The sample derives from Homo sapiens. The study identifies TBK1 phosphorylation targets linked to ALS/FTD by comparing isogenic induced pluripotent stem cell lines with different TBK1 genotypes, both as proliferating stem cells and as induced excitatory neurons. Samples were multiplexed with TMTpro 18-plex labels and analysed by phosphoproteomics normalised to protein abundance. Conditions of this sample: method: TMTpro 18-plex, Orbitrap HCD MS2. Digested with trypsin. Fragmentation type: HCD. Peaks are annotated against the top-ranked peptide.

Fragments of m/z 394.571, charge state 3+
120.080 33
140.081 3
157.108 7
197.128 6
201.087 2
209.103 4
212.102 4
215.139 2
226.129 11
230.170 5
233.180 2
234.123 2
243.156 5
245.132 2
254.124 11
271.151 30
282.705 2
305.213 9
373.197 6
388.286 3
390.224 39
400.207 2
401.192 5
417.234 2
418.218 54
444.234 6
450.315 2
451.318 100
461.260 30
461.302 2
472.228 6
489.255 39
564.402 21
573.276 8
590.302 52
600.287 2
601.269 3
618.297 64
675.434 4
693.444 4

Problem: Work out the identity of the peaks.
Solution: 120.080: immonium F, 201.087: int(AE), 243.156: a2, 245.132: b4++, 254.124: b2-NH3, 271.151: b2, 282.705: y2++, 305.213: cleaved tag, 390.224: a3, 400.207: b3-H2O, 401.192: b3-NH3, 418.218: b3, 451.318: y1, 461.260: a4, 472.228: b4-NH3, 489.255: b4, 564.402: y2, 590.302: a5, 600.287: b5-H2O, 601.269: b5-NH3, 618.297: b5, 675.434: y3-H2O, 693.444: y3

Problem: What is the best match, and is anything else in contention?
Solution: RNFAELK[+304.2071], probability 99%

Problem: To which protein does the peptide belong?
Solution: Large ribosomal subunit protein uL30 (RPL7, P18124), residues 23 to 29.

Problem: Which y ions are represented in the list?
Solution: y1, y2 and y3.

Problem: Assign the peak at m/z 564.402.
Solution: Identity of m/z 564.402: y2 - the last 2 residues (LK), charge 1+.

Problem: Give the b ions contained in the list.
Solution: b2, b3, b4 and b5.